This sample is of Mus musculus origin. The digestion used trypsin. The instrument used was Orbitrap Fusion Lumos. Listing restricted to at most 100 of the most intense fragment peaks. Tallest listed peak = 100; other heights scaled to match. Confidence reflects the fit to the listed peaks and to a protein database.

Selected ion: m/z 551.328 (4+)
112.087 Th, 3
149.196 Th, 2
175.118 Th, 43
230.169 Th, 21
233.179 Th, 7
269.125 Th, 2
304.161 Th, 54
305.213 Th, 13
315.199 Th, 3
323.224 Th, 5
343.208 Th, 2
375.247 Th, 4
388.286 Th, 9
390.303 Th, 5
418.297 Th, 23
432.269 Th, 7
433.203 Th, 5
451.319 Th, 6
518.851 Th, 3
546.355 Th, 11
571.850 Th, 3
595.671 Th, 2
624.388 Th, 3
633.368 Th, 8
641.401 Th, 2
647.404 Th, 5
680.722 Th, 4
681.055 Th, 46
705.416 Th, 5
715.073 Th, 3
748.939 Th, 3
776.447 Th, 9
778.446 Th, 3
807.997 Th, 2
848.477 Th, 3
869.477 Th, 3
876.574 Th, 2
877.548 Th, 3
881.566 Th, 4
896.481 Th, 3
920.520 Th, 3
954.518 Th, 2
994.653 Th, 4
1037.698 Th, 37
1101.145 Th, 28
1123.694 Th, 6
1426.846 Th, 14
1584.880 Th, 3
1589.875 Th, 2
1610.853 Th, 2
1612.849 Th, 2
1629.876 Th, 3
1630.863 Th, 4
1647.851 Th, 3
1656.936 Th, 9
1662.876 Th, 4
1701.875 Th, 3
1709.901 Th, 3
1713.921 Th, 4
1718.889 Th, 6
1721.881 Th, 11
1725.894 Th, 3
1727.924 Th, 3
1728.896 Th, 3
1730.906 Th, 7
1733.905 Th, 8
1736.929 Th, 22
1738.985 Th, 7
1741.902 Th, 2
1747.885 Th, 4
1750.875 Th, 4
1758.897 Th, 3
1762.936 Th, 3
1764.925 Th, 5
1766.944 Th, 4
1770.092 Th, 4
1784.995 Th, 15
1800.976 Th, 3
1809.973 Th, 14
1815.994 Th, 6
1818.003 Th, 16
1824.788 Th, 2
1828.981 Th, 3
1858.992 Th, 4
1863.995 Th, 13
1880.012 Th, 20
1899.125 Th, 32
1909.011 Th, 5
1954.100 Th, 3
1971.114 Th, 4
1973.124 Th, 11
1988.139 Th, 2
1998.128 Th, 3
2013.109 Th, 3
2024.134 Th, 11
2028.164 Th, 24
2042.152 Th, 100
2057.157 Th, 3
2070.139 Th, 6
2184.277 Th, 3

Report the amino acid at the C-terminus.
Arginine (R)

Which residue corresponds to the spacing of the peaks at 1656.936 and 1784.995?
The peaks are 128.059 apart, matching glutamine (Q) with residue mass 128.059.

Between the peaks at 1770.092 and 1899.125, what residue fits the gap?
The two peaks differ by 129.033; this matches glutamate (E), residue mass 129.043.

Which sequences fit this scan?
(+304.21)-LQTEEK(+304.21)K(+304.21)EER (secure, 99%)

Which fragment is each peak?
ion	m/z
R-NH3 immonium	112.087
y1	175.118
y2	304.161
tag ion	305.213
a1	390.303
b1	418.297
y3	433.203
b2	546.355
y9+++	595.671
b3	647.404
y6-NH3++	705.416
b4	776.447
y7++	778.446
y4-NH3	848.477
EK(+304.21)K(+304.21) internal	994.653
EEK(+304.21)K(+304.21) internal	1123.694
y6	1426.846
y8	1656.936
b7	1770.092
y9	1784.995
b8	1899.125
b9	2028.164

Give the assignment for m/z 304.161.
The annotation at m/z 304.161 is y2, which stands for the last 2 residues (ER), charge 1+.

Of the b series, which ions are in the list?
b1, b2, b3, b4, b7, b8 and b9.

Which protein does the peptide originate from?
Titin (Ttn, A2ASS6), residues 33745 to 33754.